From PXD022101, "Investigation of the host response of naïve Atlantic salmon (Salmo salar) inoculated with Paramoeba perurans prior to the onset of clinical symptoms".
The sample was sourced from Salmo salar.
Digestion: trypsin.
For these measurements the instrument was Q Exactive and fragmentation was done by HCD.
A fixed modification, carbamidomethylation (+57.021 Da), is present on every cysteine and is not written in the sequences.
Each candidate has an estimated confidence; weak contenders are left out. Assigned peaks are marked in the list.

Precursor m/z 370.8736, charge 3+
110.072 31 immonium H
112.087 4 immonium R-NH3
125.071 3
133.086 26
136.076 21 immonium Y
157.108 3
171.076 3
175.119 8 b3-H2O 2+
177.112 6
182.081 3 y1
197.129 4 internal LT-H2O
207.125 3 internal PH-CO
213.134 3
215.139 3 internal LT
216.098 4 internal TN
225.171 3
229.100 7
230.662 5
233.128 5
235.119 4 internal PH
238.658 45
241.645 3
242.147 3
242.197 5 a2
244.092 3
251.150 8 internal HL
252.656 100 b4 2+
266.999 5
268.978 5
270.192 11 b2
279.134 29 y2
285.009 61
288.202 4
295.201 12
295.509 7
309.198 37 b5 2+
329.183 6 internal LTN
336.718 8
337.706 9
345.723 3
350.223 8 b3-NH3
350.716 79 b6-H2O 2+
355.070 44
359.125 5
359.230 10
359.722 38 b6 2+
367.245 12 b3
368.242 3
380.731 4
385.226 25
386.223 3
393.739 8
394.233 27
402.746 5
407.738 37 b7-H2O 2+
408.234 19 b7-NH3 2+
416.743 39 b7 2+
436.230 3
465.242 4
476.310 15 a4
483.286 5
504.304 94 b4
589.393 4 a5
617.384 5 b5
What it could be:
* RLPHLTNPY [0.99]
PTMs: none
Calculated mass: 1109.5982 Da
Share of listed intensity explained: 63%
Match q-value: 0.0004
Residues whose order the peaks leave open: R1-L2